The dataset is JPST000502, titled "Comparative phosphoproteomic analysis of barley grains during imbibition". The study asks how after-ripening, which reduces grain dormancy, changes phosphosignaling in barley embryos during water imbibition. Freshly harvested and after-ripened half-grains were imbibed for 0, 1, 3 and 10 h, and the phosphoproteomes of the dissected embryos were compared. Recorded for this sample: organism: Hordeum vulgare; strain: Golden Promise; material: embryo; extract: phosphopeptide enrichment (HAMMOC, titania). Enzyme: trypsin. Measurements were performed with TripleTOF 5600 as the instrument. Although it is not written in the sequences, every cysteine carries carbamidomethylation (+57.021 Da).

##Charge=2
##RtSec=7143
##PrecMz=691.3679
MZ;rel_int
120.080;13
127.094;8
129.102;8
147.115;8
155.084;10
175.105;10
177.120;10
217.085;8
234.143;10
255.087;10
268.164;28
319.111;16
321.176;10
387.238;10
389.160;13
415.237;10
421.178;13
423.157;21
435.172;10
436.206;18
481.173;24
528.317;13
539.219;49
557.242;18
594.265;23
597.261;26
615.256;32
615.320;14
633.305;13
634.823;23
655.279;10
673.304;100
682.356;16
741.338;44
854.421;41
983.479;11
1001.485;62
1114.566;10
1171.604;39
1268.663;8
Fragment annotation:
1001.485,y9
741.338,y7
854.421,y8
1171.604,y11
268.164,b3
594.265,y6
634.823,y12²⁺
436.206,y4
682.356,precursor-H2O²⁺
120.080,F immonium
528.317,b5
983.479,y9-H2O
321.176,y3
234.143,y2
1114.566,y10
129.102,y1-H2O
147.115,y1
1268.663,y12
Plausible peptides:
1. LPGIFIFSADSSK, 90%
PTMs: none
Chemical formula: C65H100N14O19
Bond coverage: 11 of 12
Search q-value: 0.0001
Precursor neutral mass: 1380.721 Da
Stretches of unproven order: S8-A9